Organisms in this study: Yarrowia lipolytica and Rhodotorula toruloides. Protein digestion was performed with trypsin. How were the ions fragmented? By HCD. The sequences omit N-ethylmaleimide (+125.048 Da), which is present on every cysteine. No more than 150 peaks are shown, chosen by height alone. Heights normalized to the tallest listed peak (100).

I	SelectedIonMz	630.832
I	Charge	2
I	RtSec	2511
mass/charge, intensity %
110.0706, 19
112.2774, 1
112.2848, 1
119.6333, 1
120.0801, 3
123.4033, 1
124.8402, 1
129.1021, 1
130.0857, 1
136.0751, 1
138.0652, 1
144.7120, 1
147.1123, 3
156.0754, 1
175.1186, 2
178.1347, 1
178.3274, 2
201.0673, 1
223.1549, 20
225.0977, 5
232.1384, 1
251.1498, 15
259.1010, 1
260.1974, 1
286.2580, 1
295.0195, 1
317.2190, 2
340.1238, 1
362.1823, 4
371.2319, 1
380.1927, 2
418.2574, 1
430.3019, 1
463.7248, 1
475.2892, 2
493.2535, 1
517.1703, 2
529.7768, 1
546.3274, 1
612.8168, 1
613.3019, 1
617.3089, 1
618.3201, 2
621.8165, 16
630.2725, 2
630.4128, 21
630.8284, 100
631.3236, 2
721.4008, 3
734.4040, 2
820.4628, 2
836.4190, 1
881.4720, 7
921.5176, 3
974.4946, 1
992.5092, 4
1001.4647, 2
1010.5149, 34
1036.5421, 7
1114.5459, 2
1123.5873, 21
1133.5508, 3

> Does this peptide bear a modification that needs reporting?
None to report.

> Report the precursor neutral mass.
1259.649 Da, obtained as 2 × (m/z − 1.00728).

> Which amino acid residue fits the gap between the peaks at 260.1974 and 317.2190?
The gap amounts to 57.0216; the matching residue is glycine (G) at residue mass 57.0215.

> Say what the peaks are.
| m/z | ion |
|---|---|
| 147.1123 | y1 +K |
| 260.1974 | y2 +L |
| 317.2190 | y3 +G |
| 475.2892 | y5 +GT |
| 546.3274 | y6 +A |
| 734.4040 | y8 +ST |
| 881.4720 | y9 +F |
| 1010.5149 | y10 +E |
| 1123.5873 | y11 +I |
| 251.1498 | b2 +HI |
| 380.1927 | b3 +E |
| 1001.4647 | b10 |
| 1114.5459 | b11 +L |
| 129.1021 | y1-H2O |
| 130.0857 | y1-NH3 |
| 992.5092 | y10-H2O |
| 362.1823 | b3-H2O |
| 463.7248 | b9-H2O 2+ |
| 223.1549 | a2 |
| 621.8165 | precursor-H2O 2+ |
| 630.8284 | precursor 2+ |
| 110.0706 | H immonium |
| 120.0801 | F immonium |

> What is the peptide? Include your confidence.
1) HIEFSTAGTGLK (prob. 0.99)

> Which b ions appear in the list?
b2, b3, b10 and b11.